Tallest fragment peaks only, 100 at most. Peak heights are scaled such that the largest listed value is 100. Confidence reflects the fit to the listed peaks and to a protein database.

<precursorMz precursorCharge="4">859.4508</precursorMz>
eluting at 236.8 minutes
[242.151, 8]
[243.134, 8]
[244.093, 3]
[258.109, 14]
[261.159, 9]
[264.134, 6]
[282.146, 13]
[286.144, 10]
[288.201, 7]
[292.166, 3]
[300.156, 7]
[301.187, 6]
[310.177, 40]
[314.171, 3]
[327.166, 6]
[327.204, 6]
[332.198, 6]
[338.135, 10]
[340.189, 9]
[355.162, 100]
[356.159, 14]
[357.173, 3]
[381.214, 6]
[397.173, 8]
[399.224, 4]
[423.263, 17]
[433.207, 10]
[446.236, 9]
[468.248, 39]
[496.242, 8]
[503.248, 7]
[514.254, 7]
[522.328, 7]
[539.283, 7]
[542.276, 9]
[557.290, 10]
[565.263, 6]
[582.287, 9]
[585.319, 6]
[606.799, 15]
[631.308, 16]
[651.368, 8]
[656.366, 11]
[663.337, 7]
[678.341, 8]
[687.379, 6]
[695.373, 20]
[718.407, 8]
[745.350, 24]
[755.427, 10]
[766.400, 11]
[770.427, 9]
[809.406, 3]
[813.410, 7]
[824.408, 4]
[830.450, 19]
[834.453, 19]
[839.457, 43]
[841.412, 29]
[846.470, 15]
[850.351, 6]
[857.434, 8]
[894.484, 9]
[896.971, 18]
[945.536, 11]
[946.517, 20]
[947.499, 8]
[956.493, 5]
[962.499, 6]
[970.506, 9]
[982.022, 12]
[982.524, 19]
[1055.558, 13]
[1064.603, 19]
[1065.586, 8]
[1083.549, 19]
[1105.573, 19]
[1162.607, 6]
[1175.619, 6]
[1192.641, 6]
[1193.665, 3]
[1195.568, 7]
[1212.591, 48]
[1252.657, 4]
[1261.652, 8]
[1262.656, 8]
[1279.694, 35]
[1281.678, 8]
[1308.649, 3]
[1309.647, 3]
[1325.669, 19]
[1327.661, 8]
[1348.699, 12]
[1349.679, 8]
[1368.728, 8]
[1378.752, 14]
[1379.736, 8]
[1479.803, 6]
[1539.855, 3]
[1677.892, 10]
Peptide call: YPELQNLPQELFAVDPTTVSQGLKDEVLYK, probability 98%
PTMs: none | Calculated mass: 3433.7657 Da | Precursor mass error: +2.4 ppm | Backbone bonds with an ion: 21 of 29 | Protein: Dual specificity protein phosphatase 12 (DUSP12, Q9UNI6) | Location: 191-220 | Residues whose order the peaks leave open: Y1-L4, L7-Q9, P16-T17, G22-L23, Y29-K30
Ion assignments: y2+ (310.177), y3+ (423.263), y4+ (522.328), y5+ (651.368), y6+ (766.400), y7+ (894.484), y9+ (1064.603), y10+ (1192.641), y11+ (1279.694), y12+ (1378.752), y13+ (1479.803), y15+ (1677.892), y15++ (839.457), y16++ (896.971), y17++ (946.517), y18++ (982.022), y19++ (1055.558), b4+ (503.248), b5+ (631.308), b6+ (745.350), b9+ (1083.549), b10+ (1212.591), b11+ (1325.669), y2-H2O+ (292.166), y10-NH3+ (1175.619), y11-NH3+ (1262.656), y15-H2O++ (830.450), b7-NH3+ (841.412), b10-NH3+ (1195.568), b11-NH3+ (1308.649), int. LQ (242.151), int. EL (243.134), int. QE (258.109), int. LF (261.159), int. PTT-H2O (282.146), int. PTT (300.156), int. LFA (332.198), int. PEL (340.189), int. PQE (355.162), int. PTTV (399.224), int. FAVD (433.207), int. PELQ (468.248), int. PELQN (582.287), int. PELQNL (695.373), y18++ isotope (982.524), b11-NH3+ isotope (1309.647)

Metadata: Biological source: Homo sapiens. Experimental condition: material: cell line; strain: OVCAR5. Protease for the digest: trypsin. The peptide ions were fragmented by HCD.